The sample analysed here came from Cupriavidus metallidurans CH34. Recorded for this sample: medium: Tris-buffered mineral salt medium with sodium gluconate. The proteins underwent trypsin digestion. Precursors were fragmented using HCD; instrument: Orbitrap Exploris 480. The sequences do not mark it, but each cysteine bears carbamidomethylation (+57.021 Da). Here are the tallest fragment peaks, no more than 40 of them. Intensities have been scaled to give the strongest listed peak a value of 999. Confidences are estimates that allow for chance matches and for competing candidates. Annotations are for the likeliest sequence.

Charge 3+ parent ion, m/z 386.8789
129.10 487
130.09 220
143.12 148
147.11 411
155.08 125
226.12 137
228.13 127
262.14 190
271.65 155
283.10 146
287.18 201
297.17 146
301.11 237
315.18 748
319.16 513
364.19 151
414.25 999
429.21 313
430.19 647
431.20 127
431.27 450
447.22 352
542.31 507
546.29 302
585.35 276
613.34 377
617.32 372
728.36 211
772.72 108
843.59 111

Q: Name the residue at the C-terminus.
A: Lysine, symbol K.

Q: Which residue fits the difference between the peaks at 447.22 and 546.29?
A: The difference is 99.07, which corresponds to valine (V), residue mass 99.07.

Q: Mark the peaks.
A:
  147.11 y1
  262.14 y2
  319.16 y3
  447.22 y4
  546.29 y5
  617.32 y6
  315.18 b3
  414.25 b4
  542.31 b5
  271.65 b5++
  613.34 b6
  129.10 y1-H2O
  130.09 y1-NH3
  429.21 y4-H2O
  430.19 y4-NH3
  728.36 y7-NH3
  364.19 y7-H2O++
  297.17 b3-H2O
  287.18 a3
  585.35 a6
  228.13 int VQ
  301.11 int QGD

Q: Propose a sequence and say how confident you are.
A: RGTVQAVQGDK
Probability: 99%

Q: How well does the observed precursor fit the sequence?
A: Compared with the calculated m/z (386.8790), the error amounts to -0.4 ppm.